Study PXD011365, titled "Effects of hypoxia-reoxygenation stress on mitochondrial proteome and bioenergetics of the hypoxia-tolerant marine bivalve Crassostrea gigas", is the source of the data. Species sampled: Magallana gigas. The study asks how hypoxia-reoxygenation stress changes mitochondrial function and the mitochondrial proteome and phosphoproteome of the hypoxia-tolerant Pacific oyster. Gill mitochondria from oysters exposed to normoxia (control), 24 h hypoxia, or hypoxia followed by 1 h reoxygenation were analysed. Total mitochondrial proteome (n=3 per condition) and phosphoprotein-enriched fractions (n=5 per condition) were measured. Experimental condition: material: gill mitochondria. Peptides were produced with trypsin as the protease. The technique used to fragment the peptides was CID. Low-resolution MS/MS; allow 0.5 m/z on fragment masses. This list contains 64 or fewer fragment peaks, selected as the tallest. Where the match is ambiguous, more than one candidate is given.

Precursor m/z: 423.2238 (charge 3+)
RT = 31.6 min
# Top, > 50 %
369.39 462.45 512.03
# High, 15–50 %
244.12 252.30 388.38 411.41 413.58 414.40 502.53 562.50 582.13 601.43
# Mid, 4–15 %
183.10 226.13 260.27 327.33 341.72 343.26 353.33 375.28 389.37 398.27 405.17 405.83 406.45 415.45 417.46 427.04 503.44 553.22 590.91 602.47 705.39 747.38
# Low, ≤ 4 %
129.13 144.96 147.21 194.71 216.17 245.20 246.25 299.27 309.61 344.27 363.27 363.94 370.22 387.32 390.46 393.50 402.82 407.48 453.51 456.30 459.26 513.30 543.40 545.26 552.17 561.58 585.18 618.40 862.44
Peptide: SGTVAFSDDKLK
Est. probability: 0.99
Theoretical neutral mass: 1266.6456 Da; Mass error: +3.1 ppm; Explained intensity: 46%; Bonds covered: 11 of 11; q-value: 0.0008; Measured neutral mass: 1266.650 Da
Peak annotations: 147.21 is y1 | 260.27 is y2 | 388.38 is y3 | 252.30 is y4++ | 618.40 is y5 | 705.39 is y6 | 353.33 is y6++ | 427.04 is y7++ | 462.45 is y8++ | 512.03 is y9++ | 341.72 is y9+++ | 562.50 is y10++ | 590.91 is y11++ | 601.43 is y5-NH3 | 582.13 is y11-H2O++ | 398.27 is b5-H2O | 389.37 is y3 isotope | 602.47 is y5-NH3 isotope